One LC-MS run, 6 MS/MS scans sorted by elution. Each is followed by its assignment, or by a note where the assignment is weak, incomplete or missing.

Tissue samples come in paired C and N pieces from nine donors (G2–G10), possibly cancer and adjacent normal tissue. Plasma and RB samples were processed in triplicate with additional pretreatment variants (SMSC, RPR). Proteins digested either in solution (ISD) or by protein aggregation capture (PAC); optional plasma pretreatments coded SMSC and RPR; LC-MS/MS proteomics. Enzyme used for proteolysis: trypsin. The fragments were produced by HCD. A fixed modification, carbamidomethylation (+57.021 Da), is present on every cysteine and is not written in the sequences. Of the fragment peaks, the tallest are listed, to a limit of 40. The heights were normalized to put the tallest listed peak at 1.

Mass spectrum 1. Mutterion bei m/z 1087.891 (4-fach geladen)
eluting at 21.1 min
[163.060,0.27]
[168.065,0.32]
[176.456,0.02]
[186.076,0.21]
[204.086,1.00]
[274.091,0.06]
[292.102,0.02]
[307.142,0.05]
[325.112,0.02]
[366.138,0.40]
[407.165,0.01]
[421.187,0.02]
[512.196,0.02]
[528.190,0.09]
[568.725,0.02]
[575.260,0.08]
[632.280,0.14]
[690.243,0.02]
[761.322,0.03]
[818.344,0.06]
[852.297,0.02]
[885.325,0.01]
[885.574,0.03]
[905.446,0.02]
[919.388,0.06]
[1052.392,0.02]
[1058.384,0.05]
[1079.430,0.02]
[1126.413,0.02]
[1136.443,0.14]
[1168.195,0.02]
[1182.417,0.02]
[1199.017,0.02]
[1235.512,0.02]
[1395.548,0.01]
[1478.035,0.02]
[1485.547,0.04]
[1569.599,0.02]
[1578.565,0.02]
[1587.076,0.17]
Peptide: NANGSYTCEECDSSCVGCTGEGPGNCK with an N-glycan of about 1378 Da, composition not settled 90%
Observed mass: 4347.535 Da
Peak annotations: 168.065 -> HexNAc-2H2O oxonium, 186.076 -> HexNAc-H2O oxonium, 204.086 -> HexNAc oxonium, 307.142 -> y2, 366.138 -> HexHexNAc oxonium, 421.187 -> y3, 528.190 -> Hex2HexNAc oxonium, 568.725 -> y11²⁺, 575.260 -> y5, 632.280 -> y6, 761.322 -> y7, 818.344 -> y8, 885.325 -> Y3⁴⁺, 885.574 -> Y3⁴⁺ M+1, 919.388 -> y9, 1058.384 -> Y1³⁺, 1079.430 -> y10, 1126.413 -> b10, 1136.443 -> y11, 1182.417 -> y21²⁺, 1235.512 -> y12, 1395.548 -> y13, 1485.547 -> Y0²⁺, 1569.599 -> y15, 1587.076 -> Y1²⁺

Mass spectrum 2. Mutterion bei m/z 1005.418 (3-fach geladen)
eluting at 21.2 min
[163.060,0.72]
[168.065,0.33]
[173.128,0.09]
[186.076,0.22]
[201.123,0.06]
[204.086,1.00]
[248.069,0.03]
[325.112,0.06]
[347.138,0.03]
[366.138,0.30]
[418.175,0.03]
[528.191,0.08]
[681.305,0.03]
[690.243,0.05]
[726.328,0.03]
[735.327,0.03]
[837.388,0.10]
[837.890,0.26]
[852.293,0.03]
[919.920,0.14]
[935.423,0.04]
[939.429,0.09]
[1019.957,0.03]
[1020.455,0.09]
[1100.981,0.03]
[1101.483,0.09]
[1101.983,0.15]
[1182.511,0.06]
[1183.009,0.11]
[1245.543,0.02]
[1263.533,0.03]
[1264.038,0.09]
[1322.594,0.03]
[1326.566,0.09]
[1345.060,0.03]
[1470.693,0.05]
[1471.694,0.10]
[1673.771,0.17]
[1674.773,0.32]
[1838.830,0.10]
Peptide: SCVAVTSAQPQNMSR carrying about 1378 Da of N-glycan of unsettled composition 90%
Observed mass: 3013.232 Da
Peak annotations: 168.065 -> HexNAc-2H2O oxonium, 173.128 -> int(VT-CO), 186.076 -> HexNAc-H2O oxonium, 201.123 -> int(VT), 204.086 -> HexNAc oxonium, 248.069 -> b2, 347.138 -> b3, 366.138 -> HexHexNAc oxonium, 418.175 -> b4, 528.191 -> Hex2HexNAc oxonium, 681.305 -> Y2³⁺, 735.327 -> Y3³⁺, 919.920 -> Y1²⁺, 1838.830 -> Y1

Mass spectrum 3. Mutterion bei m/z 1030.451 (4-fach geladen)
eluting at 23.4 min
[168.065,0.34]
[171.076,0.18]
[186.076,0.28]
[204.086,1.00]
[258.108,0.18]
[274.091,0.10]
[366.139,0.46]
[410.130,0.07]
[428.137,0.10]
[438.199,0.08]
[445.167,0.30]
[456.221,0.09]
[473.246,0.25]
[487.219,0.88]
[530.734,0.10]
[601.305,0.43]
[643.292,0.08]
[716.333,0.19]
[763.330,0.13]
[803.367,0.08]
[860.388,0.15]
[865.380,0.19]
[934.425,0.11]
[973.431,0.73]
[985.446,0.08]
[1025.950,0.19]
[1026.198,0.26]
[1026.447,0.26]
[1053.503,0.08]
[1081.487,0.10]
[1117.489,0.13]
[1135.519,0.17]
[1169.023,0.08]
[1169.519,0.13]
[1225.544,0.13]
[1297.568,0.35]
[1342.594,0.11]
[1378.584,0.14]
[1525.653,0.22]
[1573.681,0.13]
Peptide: no reliable match
Observed mass: 4117.775 Da

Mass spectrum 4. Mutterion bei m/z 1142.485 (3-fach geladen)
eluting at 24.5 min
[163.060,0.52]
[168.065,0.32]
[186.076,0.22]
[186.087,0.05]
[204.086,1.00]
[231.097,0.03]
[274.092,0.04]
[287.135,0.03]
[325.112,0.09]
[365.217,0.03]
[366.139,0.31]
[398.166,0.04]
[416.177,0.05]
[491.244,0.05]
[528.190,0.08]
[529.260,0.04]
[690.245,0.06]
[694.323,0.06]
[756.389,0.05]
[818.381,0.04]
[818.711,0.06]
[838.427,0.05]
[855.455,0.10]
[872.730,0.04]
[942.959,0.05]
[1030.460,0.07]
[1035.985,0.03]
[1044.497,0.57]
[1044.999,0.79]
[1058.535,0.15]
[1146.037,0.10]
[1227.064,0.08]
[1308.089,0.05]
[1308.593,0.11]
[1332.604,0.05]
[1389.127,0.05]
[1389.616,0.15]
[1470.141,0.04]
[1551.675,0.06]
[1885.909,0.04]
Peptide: GQTEIQVNCPPAVTENK with an N-glycan of about 1541 Da, composition not settled 90%
Observed mass: 3424.433 Da
Peak annotations: 168.065 -> HexNAc-2H2O oxonium, 186.076 -> HexNAc-H2O oxonium, 186.087 -> b2, 204.086 -> HexNAc oxonium, 231.097 -> int(TE), 287.135 -> b3, 365.217 -> int(PPAV), 366.139 -> HexHexNAc oxonium, 398.166 -> b4-H2O, 416.177 -> b4, 491.244 -> y4, 528.190 -> Hex2HexNAc oxonium, 529.260 -> b5, 756.389 -> b7, 818.381 -> Y3³⁺, 818.711 -> Y3³⁺ M+1, 838.427 -> y8-NH3, 855.455 -> y8, 942.959 -> Y0²⁺, 1030.460 -> b9, 1044.497 -> Y1²⁺, 1044.999 -> Y1²⁺ M+1, 1146.037 -> Y2²⁺, 1227.064 -> Y3²⁺, 1308.089 -> Y4²⁺, 1308.593 -> Y4²⁺ M+1, 1389.127 -> Y5²⁺

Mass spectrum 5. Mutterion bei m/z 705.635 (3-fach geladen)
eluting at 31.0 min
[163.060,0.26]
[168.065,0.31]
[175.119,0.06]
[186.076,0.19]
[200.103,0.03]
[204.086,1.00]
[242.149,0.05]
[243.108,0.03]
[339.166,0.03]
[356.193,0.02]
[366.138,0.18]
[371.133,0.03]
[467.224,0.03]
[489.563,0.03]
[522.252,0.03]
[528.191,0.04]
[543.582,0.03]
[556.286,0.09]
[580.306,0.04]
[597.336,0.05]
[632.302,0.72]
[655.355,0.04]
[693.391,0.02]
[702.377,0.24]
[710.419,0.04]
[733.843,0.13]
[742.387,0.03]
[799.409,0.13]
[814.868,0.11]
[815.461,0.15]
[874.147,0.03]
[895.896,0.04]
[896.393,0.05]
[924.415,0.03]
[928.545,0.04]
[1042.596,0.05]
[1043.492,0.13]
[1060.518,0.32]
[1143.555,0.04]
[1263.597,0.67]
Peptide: FNGSVSFFR carrying about 1054 Da of N-glycan of unsettled composition 90%
Observed mass: 2113.883 Da
Peak annotations: 168.065 -> HexNAc-2H2O oxonium, 175.119 -> y1, 186.076 -> HexNAc-H2O oxonium, 204.086 -> HexNAc oxonium, 366.138 -> HexHexNAc oxonium, 489.563 -> Y2³⁺, 528.191 -> Hex2HexNAc oxonium, 543.582 -> Y3³⁺, 556.286 -> y4, 632.302 -> Y1²⁺, 655.355 -> y5, 733.843 -> Y2²⁺, 742.387 -> y6, 799.409 -> y7, 814.868 -> Y3²⁺, 895.896 -> Y4²⁺, 896.393 -> Y4²⁺ M+1, 1060.518 -> Y0, 1263.597 -> Y1

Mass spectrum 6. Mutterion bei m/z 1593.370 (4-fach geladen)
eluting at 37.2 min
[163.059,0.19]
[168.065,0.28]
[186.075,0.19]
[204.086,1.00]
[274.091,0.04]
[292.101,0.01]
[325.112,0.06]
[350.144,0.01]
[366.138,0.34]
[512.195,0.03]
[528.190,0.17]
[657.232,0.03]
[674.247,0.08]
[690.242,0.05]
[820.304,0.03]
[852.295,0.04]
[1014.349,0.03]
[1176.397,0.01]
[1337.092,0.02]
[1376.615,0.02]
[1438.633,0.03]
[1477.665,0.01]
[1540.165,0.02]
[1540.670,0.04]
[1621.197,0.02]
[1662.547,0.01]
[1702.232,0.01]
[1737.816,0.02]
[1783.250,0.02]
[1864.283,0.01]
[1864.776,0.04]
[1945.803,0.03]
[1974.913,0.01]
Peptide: no peptide assigned
Observed mass: 6369.451 Da